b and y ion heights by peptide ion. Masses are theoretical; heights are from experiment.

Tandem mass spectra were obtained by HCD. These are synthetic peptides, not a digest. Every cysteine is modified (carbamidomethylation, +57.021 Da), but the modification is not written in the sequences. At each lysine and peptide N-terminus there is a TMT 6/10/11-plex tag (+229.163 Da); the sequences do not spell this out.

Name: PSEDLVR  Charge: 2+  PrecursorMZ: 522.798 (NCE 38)
[175.119,849] = y1
[274.187,40] = y2
[387.271,709] = y3
[414.255,40] = b2
[502.298,120] = y4
[543.298,100] = b3
[631.341,20] = y5
[658.325,999] = b4
[718.373,50] = y6
[771.409,430] = b5
[870.477,210] = b6

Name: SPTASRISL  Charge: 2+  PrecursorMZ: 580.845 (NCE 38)
[132.102,70] = y1
[219.134,330] = y2
[317.202,999] = b1
[332.218,30] = y3
[415.240,729] = b6²⁺
[422.748,30] = y8²⁺
[471.782,100] = b7²⁺
[488.319,40] = y4
[515.303,579] = b3
[575.351,60] = y5
[586.340,509] = b4
[646.388,90] = y6
[673.372,160] = b5
[747.436,80] = y7
[844.489,929] = y8

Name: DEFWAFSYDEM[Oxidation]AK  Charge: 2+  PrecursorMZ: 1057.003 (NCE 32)
[345.197,90] = b1
[376.276,80] = y1
[447.313,40] = y2
[474.240,100] = b2
[594.348,20] = y3
[621.308,110] = b3
[723.391,40] = y4
[807.387,80] = b4
[838.418,20] = y5
[878.425,90] = b5
[1001.481,10] = y6
[1025.493,999] = b6
[1088.513,20] = y7
[1112.525,20] = b7
[1235.582,20] = y8
[1306.619,10] = y9
[1390.615,30] = b9